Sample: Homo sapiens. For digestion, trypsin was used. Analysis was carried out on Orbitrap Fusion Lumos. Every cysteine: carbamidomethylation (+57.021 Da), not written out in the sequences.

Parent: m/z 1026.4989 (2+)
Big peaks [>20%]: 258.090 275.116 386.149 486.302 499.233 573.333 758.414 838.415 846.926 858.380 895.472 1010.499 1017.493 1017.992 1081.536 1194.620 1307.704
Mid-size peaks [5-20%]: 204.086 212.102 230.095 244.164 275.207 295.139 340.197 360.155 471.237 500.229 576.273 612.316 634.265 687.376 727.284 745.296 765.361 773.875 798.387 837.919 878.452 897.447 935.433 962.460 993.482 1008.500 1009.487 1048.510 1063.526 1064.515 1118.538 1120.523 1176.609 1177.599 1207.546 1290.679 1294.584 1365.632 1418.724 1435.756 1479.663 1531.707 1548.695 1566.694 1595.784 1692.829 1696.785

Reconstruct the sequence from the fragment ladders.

Neutral precursor mass: 2050.983 Da, from m/z 1026.4989 at charge 2+.

The y series is read from the C-terminus and starts from water plus a proton (19.018):
y2 275.207: +256.189 = a gap consistent with K + K
y4 486.302: +211.095 = possibly N + P
y5 573.333: +87.031 = S
y6 687.376: +114.043 = N
y7 758.414: +71.038 = A
y8 895.472: +137.058 = H
y9 1010.499: +115.027 = D
y10 1081.536: +71.037 = A
y11 1194.620: +113.084 = L/I
y12 1307.704: +113.084 = L/I
y13 1435.756: +128.052 = Q
y14 1595.784: +160.028 = C(+57.02)
y15 1692.829: +97.045 = P
Last y ion to MH+: 359.16 = a gap, not read here

The b ions, taken from the N-terminus, build up from a proton (1.007):
b(n) 360.155: +359.148 = a gap, not read here
b(n) 745.296: +385.141 = a gap, not read here
b(n) 858.380: +113.084 = L/I
b(n) 1294.584: +436.204 = a gap, not read here
b(n) 1365.632: +71.048 = A
b(n) 1479.663: +114.031 = N
b(n) 1566.694: +87.031 = S

The steps fix (359.148 Da)PCQLLADHANS(211.095 Da)(256.189 Da), where a mass stands for residues that they leave open. Each L may be isoleucine.

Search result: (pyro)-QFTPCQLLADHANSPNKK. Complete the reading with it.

Gap 359.148 -> (pyro)-QFT (359.148)
Gap 211.095 -> PN (211.096)
Gap 256.189 -> KK (256.190)
Calculated mass 2050.989 Da; observed 2050.983 Da.

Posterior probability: 0.99
Ions assigned:
212.102  internal-PN
230.095  internal-PC-28
258.090  internal-PC
275.207  y(2)
340.197  internal-PNK
360.155  b(3)
386.149  internal-PCQ
486.302  y(4)
499.233  internal-PCQL
573.333  y(5)
612.316  internal-PCQLL
687.376  y(6)
727.284  b(6)-18
745.296  b(6)
758.414  y(7)
837.919  y(15)-18^2
838.415  y(15)-17^2
846.926  y(15)^2
858.380  b(7)
878.452  y(8)-17
895.472  y(8)
897.447  y(16)^2
1010.499  y(9)
1017.493  prec-18^2
1017.992  prec-17^2
1063.526  y(10)-18
1064.515  y(10)-17
1081.536  y(10)
1176.609  y(11)-18
1177.599  y(11)-17
1194.620  y(11)
1290.679  y(12)-17
1294.584  b(11)
1307.704  y(12)
1365.632  b(12)
1418.724  y(13)-17
1435.756  y(13)
1479.663  b(13)
1548.695  b(14)-18
1566.694  b(14)
1595.784  y(14)
1692.829  y(15)